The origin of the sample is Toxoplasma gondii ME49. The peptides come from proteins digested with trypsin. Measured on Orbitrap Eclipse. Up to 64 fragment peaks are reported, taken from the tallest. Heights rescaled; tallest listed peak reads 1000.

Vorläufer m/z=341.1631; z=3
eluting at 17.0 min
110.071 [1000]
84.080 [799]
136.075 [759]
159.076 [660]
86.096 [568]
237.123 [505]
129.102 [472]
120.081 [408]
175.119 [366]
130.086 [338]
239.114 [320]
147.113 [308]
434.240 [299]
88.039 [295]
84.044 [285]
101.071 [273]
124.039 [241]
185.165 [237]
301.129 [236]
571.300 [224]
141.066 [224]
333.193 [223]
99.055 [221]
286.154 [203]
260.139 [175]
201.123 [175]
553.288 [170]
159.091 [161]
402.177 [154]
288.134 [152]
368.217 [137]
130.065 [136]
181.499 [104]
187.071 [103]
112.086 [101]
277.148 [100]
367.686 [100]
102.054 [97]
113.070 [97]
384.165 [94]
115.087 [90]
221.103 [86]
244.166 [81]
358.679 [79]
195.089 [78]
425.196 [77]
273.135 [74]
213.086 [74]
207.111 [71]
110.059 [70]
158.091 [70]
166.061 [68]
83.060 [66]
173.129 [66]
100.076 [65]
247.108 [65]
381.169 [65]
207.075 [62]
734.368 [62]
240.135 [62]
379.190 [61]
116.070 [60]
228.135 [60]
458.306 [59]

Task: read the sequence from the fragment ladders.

The precursor m/z of 341.1631 at charge 3+ translates to a neutral mass of 1020.467 Da.

Reading the y ions from the C-terminus, with water plus a proton (19.018) as the start:
y1 147.113: +128.095 = K
y2 333.193: +186.080 = W
y3 434.240: +101.047 = T
y4 571.300: +137.060 = H
y5 734.368: +163.068 = Y
Subtract the last y ion from the whole peptide (MH+): 287.11 = a gap, left open

That gives <287.11>YHTWK; these steps do not settle the rest.

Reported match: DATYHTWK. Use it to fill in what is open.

287.11 = DAT (calculated 287.112)
The peptide's calculated mass is 1020.466 Da.

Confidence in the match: 99%
Assignments: immonium H 110.07; immonium K-NH3 84.08; immonium Y 136.08; a2+ 159.08; y1-H2O+ 129.10; y1-NH3+ 130.09; y1+ 147.11; y3+ 434.24; a1+ 88.04; y4+ 571.30; y2+ 333.19; y4++ 286.15; y4-H2O+ 553.29; immonium W 159.09; int(TYH) 402.18; b2+ 187.07; y4-H2O++ 277.15; y5++ 367.69; int(TYH-H2O) 384.17; y5-H2O++ 358.68; int(HTW) 425.20; y5+ 734.37